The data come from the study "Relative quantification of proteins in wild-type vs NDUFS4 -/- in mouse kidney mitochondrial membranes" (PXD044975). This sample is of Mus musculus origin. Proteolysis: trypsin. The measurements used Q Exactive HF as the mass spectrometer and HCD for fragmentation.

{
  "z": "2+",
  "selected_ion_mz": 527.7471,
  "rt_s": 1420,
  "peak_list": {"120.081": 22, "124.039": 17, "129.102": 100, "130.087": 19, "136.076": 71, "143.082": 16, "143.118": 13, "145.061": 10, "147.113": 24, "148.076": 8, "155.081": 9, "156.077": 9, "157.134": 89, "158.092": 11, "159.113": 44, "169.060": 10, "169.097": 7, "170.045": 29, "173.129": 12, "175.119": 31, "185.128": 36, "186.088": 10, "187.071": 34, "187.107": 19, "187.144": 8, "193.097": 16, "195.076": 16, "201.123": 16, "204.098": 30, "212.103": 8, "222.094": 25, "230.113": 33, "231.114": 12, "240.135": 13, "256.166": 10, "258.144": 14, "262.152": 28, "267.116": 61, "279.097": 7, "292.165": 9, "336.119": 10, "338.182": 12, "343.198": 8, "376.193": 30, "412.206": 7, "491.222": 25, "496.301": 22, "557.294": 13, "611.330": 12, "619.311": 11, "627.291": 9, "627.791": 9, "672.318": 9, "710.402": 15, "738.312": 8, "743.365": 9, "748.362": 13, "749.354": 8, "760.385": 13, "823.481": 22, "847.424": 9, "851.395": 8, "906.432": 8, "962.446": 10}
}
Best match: MYKEEGLNA (confidence 55%) / something else (confidence 45%)
Fragment assignments:
imm. Y 136.076
y_2-H2O+ 186.088
y_2-NH3+ 187.071
y_2+ 204.098
a_2+ 267.116
b_6+ 738.312
y_7-NH3+ 743.365
y_7+ 760.385
b_7+ 851.395
y_8-NH3+ 906.432